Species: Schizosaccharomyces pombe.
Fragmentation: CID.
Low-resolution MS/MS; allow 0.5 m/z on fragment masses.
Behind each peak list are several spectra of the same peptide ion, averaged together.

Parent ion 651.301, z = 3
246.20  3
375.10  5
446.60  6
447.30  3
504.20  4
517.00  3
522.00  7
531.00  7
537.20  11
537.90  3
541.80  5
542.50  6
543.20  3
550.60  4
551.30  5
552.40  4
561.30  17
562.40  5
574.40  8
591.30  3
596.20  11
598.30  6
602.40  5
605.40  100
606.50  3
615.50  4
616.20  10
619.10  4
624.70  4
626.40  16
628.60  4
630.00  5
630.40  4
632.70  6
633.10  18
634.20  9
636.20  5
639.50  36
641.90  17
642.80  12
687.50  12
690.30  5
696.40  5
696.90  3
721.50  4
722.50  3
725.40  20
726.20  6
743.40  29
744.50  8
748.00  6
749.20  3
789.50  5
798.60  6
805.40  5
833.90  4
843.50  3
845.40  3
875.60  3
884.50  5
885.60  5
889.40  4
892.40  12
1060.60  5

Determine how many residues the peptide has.
The peptide is 19 residues long.

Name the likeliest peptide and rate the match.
{"ALTATGEVPGYSDEGEEAR": "99%"}

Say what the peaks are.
{"246.20": "y2", "375.10": "y3", "504.20": "y4", "561.30": "y5", "690.30": "y6", "805.40": "y7", "892.40": "y8", "605.40": "y11^2+", "748.00": "y14^2+", "798.60": "y15^2+", "833.90": "y16^2+", "884.50": "y17^2+", "743.40": "b8", "1060.60": "b11", "596.20": "y11-18^2+", "626.40": "b7-18", "687.50": "b14-18^2+", "562.40": "y5 iso1", "744.50": "b8 iso1"}

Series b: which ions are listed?
b8 and b11.

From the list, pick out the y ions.
y2, y3, y4, y5, y6, y7, y8, y11, y14, y15, y16 and y17.

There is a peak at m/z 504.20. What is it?
m/z 504.20 is identified as y4, representing the last 4 residues (EEAR), charge 1+.

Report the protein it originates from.
Transcription initiation factor TFIID subunit 14 (tfg3, O94436), residues 133 to 151.